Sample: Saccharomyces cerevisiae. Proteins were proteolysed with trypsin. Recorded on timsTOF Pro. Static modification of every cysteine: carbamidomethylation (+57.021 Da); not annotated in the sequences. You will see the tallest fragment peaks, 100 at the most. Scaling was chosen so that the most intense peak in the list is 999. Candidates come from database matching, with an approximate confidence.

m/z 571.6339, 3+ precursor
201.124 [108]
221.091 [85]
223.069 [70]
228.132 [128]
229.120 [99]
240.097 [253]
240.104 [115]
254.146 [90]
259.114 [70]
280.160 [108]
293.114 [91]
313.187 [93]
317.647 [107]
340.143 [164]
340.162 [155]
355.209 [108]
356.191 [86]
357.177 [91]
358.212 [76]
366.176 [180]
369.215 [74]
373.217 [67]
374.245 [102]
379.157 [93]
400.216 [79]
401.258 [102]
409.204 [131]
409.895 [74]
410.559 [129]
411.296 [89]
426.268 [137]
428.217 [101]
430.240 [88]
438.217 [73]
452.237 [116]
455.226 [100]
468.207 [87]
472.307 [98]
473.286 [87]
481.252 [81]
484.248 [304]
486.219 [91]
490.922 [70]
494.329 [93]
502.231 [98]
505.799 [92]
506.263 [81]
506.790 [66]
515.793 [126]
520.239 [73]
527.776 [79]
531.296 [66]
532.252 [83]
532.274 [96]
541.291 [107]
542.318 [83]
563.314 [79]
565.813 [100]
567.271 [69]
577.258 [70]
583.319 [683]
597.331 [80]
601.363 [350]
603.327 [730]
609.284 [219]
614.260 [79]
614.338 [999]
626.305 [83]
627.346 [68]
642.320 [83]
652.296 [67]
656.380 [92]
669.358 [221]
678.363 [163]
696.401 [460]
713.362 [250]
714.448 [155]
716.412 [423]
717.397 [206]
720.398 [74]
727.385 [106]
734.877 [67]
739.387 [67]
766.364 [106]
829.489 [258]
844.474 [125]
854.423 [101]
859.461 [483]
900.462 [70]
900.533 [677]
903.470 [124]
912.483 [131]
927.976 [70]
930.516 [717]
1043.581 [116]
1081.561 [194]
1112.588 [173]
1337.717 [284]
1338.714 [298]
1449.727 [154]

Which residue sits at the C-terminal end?
K, that is, lysine.

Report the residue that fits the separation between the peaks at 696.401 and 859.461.
The separation is 163.060, consistent with tyrosine (Y) at residue mass 163.063.

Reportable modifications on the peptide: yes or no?
No, there is none to report.

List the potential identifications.
EVEQPSLAYLVEHAK (very high)

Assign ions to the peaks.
{"y3": 355.209, "y4": 484.248, "y5": 583.319, "y6": 696.401, "y7": 859.461, "y7++": 430.240, "y8": 930.516, "y9": 1043.581, "y10++": 565.813, "y11++": 614.338, "y12++": 678.363, "b2": 229.120, "b4": 486.219, "b8": 854.423, "y8-H2O": 912.483, "y10-H2O": 1112.588, "y12-H2O": 1337.717, "y12-NH3": 1338.714, "y12-H2O++": 669.358, "b4-H2O": 468.207, "b6-H2O": 652.296, "b7-NH3": 766.364, "a2": 201.124, "int(VEQ)": 357.177, "int(VEH)": 366.176, "int(PSLA)": 369.215, "int(PSLAY)": 532.274}

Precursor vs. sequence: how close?
That is an error of +1.0 ppm, since the calculated m/z is 571.6333.

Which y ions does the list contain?
y3, y4, y5, y6, y7, y8, y9, y10, y11 and y12.

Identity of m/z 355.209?
m/z 355.209 is y3: the last 3 residues (HAK), charge 1+.